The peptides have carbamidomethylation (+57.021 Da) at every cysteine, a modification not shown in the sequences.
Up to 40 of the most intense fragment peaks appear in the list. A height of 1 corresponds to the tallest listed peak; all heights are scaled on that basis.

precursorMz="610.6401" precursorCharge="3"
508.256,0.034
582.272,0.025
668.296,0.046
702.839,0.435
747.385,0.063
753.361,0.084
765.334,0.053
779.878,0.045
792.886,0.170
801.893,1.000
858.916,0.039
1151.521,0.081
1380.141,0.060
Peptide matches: {"LNPTPRPTTSPCFEGR": "90%"}
Modifications: only the fixed ones
Chemical formula: C78H124N24O25S
Calculated mass: 1828.8890 Da
Mass error: +5.2 ppm
Share of listed intensity explained: 91%
Order taken from the database: P5-R6, P7-S10, F13-R16
Fragment assignments:
508.256 → y4
668.296 → y5 +C
765.334 → y6 +P
1151.521 → y10
702.839 → y12++ +PR
753.361 → y13++ +T
801.893 → y14++ +P
858.916 → y15++ +N
792.886 → y14-H2O++

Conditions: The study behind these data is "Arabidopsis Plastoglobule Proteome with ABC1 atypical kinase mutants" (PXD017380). In terms of species, the sample is from Arabidopsis thaliana. The sample: strain: Col-0; time: 2.5 weeks growth; medium: soil, 16 hour photoperiod. enzyme=trypsin. Acquisition was done on Q Exactive.